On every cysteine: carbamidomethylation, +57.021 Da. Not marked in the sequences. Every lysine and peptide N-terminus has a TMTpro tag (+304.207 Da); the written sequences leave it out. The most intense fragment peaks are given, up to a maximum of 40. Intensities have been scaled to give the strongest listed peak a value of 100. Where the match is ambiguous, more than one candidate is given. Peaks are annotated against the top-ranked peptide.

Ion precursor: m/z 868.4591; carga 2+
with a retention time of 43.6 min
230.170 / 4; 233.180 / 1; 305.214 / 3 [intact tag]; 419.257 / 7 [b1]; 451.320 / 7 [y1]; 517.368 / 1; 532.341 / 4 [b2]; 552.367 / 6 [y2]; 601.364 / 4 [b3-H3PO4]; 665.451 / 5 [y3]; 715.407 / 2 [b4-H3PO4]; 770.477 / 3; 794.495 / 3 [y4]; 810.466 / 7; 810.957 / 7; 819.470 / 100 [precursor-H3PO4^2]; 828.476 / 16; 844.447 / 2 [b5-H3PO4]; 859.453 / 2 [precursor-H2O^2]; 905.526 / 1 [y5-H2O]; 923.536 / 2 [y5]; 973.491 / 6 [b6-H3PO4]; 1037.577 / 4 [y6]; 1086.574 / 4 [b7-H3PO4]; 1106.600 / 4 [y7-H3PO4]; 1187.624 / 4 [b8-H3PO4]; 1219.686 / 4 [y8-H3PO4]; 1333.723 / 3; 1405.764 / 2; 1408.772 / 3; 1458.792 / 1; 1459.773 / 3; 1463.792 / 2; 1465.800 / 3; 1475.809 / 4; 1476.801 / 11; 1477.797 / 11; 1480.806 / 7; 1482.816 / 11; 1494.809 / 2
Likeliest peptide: NLS[Phospho]NEELTK (very high, 99%)
Molecular formula: C59[13C]14H125N14[15N]4O27P; Protein: F-BAR domain only protein 2 (FCHO2, Q0JRZ9); Taxon: Homo sapiens

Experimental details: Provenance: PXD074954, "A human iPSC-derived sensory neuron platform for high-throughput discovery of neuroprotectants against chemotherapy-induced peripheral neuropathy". Origin (species): Homo sapiens. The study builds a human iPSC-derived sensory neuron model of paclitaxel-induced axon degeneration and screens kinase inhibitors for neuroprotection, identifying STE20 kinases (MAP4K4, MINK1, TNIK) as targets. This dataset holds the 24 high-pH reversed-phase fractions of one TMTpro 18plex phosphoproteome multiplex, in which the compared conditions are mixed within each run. Sample details: run type: fraction series; extract: Fe-NTA phosphopeptide enrichment; fraction: 14. Protease for the digest: trypsin. Acquisition: HCD on Orbitrap Ascend.